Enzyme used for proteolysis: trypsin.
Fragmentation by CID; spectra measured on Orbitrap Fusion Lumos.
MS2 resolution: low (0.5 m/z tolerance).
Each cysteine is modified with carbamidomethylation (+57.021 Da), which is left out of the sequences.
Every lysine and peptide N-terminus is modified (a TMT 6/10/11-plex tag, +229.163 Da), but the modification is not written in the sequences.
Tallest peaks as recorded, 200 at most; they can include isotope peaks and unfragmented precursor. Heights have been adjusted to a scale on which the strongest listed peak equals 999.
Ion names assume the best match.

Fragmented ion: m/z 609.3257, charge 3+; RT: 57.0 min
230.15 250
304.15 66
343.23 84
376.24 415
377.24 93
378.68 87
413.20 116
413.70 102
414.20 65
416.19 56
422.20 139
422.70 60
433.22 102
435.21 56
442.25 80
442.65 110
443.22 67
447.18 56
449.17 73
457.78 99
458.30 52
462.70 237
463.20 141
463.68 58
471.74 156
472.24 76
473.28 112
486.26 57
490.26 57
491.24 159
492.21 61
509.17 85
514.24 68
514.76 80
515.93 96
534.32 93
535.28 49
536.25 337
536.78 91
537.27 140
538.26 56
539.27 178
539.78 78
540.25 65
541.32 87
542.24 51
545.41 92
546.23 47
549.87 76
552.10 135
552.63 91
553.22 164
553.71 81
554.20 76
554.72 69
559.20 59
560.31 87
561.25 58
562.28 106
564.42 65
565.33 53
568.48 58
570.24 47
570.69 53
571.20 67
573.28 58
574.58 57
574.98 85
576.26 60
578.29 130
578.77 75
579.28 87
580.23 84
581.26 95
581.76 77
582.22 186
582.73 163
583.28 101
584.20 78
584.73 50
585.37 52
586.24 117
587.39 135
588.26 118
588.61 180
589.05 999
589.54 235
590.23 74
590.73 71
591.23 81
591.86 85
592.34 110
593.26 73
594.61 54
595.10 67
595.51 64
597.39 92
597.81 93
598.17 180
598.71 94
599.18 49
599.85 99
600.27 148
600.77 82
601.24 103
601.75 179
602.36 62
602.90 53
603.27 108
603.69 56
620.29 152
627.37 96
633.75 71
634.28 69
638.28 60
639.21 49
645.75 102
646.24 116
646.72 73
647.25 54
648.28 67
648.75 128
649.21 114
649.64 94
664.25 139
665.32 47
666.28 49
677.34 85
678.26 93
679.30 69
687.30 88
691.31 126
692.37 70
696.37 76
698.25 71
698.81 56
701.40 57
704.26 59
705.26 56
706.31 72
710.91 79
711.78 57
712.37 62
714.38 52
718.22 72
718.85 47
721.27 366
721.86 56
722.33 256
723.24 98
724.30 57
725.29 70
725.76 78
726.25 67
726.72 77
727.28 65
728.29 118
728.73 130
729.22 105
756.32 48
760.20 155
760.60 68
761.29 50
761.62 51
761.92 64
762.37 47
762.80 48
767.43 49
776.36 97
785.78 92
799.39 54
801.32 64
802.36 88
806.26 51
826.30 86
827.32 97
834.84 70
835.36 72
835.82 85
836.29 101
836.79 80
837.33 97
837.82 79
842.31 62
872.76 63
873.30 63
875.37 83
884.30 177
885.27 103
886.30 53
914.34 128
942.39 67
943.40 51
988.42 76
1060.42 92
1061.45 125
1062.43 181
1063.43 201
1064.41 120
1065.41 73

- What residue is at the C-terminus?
  K = lysine.

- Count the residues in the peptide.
  Residues: 11.

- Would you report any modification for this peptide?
  No.

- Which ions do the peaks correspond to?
  - 376.24: y(1)
- 536.25: y(2)
- 664.25: y(3)
- 721.27: y(4)
- 884.30: y(5)
- 442.65: y(5)(2+)
- 600.27: y(8)(2+)
- 343.23: b(1)
- 490.26: b(2)
- 627.37: b(3)
- 756.32: b(4)
- 422.20: b(5)(2+)
- 942.39: b(6)
- 471.74: b(6)(2+)
- 553.22: b(7)(2+)
- 645.75: b(9)(2+)
- 377.24: y(1) M+1
- 665.32: y(3) M+1
- 885.27: y(5) M+1
- 943.40: b(6) M+1

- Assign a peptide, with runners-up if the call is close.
  IFHESVYGQCK
Certainty: confident, 99%
Alternative assignments: none

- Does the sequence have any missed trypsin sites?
  None present.

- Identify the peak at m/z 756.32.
  m/z 756.32 is b(4): the first 4 residues (IFHE), charge 1+.

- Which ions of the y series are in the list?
  y1, y2, y3, y4, y5 and y8.

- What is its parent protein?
  Fetuin-B (FETUB, Q58D62, Bos taurus), residues 109 to 119.